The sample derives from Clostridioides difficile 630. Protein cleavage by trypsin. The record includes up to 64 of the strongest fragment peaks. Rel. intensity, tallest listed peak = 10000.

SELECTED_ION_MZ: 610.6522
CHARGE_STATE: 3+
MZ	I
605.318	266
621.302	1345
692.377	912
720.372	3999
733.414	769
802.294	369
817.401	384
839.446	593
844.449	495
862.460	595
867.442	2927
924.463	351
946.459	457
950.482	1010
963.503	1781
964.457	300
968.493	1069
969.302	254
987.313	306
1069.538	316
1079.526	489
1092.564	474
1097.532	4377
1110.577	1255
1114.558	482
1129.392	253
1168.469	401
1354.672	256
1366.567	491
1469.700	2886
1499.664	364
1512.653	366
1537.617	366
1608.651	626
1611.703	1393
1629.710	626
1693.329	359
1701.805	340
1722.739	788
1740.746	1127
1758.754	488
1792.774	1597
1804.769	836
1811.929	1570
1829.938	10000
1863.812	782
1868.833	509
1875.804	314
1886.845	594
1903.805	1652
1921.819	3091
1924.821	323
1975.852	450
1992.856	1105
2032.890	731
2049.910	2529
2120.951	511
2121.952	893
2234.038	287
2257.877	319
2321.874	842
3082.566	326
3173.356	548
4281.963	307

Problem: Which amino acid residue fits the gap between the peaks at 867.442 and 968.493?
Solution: For a gap of 101.051, the match is threonine (T), with residue mass 101.048.

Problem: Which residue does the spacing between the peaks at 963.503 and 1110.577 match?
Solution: Spacing 147.074 -> phenylalanine (F), residue mass 147.068.

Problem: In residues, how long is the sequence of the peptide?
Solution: Number of residues: 15.

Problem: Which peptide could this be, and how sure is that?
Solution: RETSFVFTEKEDTIK - 0.99

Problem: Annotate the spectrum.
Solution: 605.32 y5 | 621.30 b5 | 692.38 a6 | 720.37 b6 | 733.41 y6 | 839.45 a7 | 844.45 y7-18 | 862.46 y7 | 867.44 b7 | 950.48 b8-18 | 963.50 y8 | 968.49 b8 | 1069.54 a9 | 1079.53 b9-18 | 1092.56 y9-18 | 1097.53 b9 | 1110.58 y9 | 1354.67 b11 | 1469.70 b12 | 1829.94 prec